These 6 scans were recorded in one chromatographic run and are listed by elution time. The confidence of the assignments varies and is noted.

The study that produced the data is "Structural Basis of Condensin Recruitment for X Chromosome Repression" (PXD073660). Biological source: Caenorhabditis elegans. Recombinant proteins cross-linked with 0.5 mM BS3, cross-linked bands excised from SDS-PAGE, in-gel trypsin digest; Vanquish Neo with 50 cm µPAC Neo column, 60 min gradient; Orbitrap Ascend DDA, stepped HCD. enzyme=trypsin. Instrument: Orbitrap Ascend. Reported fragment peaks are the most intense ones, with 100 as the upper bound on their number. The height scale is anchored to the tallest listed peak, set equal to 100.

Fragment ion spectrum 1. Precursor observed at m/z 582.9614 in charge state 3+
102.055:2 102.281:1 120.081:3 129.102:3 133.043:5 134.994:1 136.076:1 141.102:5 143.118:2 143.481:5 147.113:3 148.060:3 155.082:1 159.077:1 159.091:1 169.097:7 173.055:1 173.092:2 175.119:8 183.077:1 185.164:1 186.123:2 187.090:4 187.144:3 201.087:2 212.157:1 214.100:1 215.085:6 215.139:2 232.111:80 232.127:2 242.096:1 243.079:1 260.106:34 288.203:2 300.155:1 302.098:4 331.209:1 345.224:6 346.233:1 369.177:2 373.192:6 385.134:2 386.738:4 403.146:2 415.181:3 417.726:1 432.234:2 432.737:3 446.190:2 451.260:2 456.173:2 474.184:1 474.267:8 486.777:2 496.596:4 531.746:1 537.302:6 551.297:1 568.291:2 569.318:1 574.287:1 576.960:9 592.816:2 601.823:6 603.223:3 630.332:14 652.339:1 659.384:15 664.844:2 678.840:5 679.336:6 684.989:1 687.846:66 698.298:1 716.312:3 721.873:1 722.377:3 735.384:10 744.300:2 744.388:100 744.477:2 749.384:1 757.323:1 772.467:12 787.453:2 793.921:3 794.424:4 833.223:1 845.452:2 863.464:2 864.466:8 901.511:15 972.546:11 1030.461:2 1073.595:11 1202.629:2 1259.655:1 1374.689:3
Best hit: unknown

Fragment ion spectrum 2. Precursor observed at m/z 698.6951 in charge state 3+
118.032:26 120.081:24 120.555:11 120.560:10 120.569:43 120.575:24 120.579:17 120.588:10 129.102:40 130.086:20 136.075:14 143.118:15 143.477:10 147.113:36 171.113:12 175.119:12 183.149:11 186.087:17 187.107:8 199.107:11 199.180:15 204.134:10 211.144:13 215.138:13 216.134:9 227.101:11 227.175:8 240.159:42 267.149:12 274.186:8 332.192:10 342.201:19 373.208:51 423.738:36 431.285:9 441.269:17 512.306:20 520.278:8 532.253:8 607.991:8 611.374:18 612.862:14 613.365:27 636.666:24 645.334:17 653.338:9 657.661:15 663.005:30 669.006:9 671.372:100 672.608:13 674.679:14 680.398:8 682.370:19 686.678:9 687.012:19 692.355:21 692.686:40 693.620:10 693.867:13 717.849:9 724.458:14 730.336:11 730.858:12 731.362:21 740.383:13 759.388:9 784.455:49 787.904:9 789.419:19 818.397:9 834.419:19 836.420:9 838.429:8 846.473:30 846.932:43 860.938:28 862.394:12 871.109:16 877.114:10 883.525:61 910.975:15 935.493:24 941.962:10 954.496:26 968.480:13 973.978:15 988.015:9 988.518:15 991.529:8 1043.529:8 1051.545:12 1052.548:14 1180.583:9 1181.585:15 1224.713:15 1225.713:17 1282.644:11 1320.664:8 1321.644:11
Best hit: ANSKDVDAFLQRDIFPEK via the M+1 peak (99%)
Fragment annotation:
ion	m/z
imm(F)	120.08
y1-18	129.10
y1-17	130.09
y1	147.11
b2	186.09
y3^2+	187.11
y3	373.21
y4	520.28
y16^3+	636.67
y17^3+	674.68
y11^2+	682.37
parent-18^3+	692.36
parent-17^3+	692.69
b7	730.34
b13^2+	730.86
y6-17	731.36
y13^2+	789.42
y14^2+	846.93
b15^2+	860.94
y15^2+	910.98
y16^2+	954.50
b17^2+	973.98

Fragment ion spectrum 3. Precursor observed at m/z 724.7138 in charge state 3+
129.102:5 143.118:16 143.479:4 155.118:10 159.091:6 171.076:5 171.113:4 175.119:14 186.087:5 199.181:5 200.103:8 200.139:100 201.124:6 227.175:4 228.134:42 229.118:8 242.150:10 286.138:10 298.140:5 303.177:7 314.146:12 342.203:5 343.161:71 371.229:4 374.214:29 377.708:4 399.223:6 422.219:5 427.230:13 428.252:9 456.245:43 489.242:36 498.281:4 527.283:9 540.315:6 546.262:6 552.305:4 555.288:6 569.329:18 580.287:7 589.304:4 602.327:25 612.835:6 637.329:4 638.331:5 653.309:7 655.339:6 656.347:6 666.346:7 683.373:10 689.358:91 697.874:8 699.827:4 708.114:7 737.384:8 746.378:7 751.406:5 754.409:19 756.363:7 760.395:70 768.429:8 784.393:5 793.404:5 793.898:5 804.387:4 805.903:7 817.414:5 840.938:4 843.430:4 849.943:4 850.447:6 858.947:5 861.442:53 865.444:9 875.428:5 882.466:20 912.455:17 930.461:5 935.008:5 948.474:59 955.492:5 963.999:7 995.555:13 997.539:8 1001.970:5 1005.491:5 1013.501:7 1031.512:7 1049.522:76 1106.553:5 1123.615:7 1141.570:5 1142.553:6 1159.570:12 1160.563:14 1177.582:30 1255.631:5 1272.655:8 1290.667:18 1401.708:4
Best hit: GID(+57.02)IINAQLQTSTASIDAQR (45%); alternatively (+57.02)-GIDIINAQLQTSTASIDAQR (10%); alternatively another sequence or form (45%)
Fragment annotation, taking the likeliest candidate:
ion	m/z
a2	143.12
b2	171.11
y1	175.12
NA internal	186.09
II-28 internal	199.18
AQ internal	200.10
IN-28 internal	200.14
SI internal	201.12
II internal	227.18
IN internal	228.13
ID internal	229.12
QL internal	242.15
ID(+57.02) internal	286.14
y2	303.18
NAQ internal	314.15
b3	343.16
y3	374.21
ID(+57.02)I internal	399.22
y8-18^2+	422.22
INAQ internal	427.23
a4	428.25
b4	456.25
y4	489.24
b5	569.33
y11-18^2+	580.29
y5	602.33
y12-17^2+	637.33
b6-17	666.35
b6	683.37
y6	689.36
b7-17	737.38
b7	754.41
y7	760.40
y15-18^2+	793.40
y15-17^2+	793.90
y8-18	843.43
y16-18^2+	849.94
y16-18^2+ isotope	850.45
y16^2+	858.95
y8	861.44
b8-17	865.44
b8	882.47
y9-18	930.46
y9	948.47
b9	995.56
y10-18	1031.51
y10	1049.52
b10	1123.62
y11-18	1159.57
y11-17	1160.56
y11	1177.58
y12-18	1272.66
y12	1290.67
y13-17	1401.71

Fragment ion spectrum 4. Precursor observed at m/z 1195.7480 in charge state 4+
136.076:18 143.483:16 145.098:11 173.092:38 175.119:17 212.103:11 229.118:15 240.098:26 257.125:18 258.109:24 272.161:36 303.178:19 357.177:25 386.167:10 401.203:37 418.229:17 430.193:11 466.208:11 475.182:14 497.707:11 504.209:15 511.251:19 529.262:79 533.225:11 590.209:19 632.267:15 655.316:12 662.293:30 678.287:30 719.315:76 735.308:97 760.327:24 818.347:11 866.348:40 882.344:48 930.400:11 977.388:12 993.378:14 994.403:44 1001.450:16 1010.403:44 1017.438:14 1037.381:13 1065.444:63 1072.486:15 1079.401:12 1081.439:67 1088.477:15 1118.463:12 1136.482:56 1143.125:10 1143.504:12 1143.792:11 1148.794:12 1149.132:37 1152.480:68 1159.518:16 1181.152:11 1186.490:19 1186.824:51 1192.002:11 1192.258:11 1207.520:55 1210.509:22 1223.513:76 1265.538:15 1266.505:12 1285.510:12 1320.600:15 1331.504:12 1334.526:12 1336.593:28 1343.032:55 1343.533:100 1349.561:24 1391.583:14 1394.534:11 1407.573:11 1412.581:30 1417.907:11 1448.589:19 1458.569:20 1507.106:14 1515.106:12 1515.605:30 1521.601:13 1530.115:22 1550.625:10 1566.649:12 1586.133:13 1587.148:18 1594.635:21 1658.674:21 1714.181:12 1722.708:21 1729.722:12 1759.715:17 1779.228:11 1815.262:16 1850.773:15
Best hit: TAVEQPFDDDFANDYYDEDRYDPNYEQQLAAAQM(+15.99)GPDM(+31.99)QR (85%); alternatively another sequence or form (15%)
Fragment annotation:
ion	m/z
imm(Y)	136.08
a2	145.10
b2	173.09
y1	175.12
PN internal	212.10
VE internal	229.12
EQ-18 internal	240.10
QQ internal	257.13
EQ internal	258.11
b3	272.16
y2	303.18
VEQ internal	357.18
EQQ internal	386.17
b4	401.20
y3	466.21
PFDD internal	475.18
PNYE internal	504.21
b5-18	511.25
b5	529.26
PFDDD internal	590.21
PNYEQ internal	632.27
y5	678.29
y6	735.31
PNYEQQ internal	760.33
y7-64	818.35
y7	882.34
y8-17	993.38
y8	1010.40
y9-64	1017.44
y9	1081.44
y10-64	1088.48
b10	1118.46
y10	1152.48
y11-64	1159.52
y11	1223.51
b11	1265.54
b21^2+	1285.51
b22-17^2+	1334.53
b22^2+	1343.03
b22^2+ isotope	1343.53
y35^3+	1417.91
b24^2+	1448.59
b25-17^2+	1521.60
b25^2+	1530.12
b26^2+	1594.64
b27^2+	1658.67
b28-17^2+	1714.18
b29^2+	1779.23

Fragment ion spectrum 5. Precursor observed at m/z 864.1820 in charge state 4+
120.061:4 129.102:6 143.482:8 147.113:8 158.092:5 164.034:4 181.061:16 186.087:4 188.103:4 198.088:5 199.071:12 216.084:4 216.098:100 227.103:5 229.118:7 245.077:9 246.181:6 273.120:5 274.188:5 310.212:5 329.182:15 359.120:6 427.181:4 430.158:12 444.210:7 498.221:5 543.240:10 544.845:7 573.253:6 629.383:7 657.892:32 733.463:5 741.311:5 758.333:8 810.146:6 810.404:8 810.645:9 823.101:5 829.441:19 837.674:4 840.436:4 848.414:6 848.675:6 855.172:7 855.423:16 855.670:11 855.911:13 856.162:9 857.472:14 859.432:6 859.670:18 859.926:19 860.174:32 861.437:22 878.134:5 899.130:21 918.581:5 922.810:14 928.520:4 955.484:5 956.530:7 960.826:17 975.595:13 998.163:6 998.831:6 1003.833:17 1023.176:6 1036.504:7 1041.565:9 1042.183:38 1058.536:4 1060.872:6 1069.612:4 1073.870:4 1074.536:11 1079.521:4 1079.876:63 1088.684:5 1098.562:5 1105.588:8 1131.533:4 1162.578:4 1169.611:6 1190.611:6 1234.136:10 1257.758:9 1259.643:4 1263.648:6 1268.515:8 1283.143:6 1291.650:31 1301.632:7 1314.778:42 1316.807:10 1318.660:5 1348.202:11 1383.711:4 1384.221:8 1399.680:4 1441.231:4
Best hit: not identified

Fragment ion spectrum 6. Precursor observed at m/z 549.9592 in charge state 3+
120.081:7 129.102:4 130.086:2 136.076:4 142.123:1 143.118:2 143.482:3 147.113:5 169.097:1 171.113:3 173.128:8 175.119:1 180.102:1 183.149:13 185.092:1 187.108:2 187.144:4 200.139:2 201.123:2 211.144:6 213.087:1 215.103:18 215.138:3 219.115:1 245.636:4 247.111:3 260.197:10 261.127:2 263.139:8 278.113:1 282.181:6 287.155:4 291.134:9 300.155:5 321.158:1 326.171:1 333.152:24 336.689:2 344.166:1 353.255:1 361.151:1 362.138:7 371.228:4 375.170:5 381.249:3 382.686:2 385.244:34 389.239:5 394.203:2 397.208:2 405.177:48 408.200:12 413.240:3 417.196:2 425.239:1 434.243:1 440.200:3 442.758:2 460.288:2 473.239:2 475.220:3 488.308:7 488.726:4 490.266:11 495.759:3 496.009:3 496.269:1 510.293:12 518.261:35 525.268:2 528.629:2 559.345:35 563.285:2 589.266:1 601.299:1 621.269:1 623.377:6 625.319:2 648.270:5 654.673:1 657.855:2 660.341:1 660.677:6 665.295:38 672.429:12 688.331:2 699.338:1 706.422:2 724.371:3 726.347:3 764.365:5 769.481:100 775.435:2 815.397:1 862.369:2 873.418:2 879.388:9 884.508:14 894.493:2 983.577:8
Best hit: (+26.02)-TYNIM(+15.99)VDPIAVEIK (90%)
Fragment annotation:
ion	m/z
y1-18	129.10
y1-17	130.09
imm(Y)	136.08
AV-28 internal	143.12
y1	147.11
AV internal	171.11
PI-28 internal	183.15
DP-28 internal	185.09
VD-28 internal	187.11
PI internal	211.14
DP internal	213.09
VD internal	215.10
M(+15.99)V-28 internal	219.12
M(+15.99)V internal	247.11
y2	260.20
IM(+15.99) internal	261.13
a2	263.14
YN internal	278.11
PIA internal	282.18
b2	291.13
AVE internal	300.16
DPI internal	326.17
M(+15.99)VD internal	362.14
y3-18	371.23
NIM(+15.99) internal	375.17
PIAV internal	381.25
y7^2+	385.24
y3	389.24
DPIA internal	397.21
b3	405.18
IAVE internal	413.24
VDPI internal	425.24
y8-17^2+	434.24
y8^2+	442.76
IM(+15.99)VD internal	475.22
y4	488.31
a4	490.27
PIAVE internal	510.29
b4	518.26
parent-64^3+	528.63
y5	559.35
b5-64	601.30
PIAVEI internal	623.38
b5-17	648.27
b5	665.30
y6	672.43
b6	764.37
y7	769.48
b7-64	815.40
b7-17	862.37
b7	879.39
y8	884.51
y9	983.58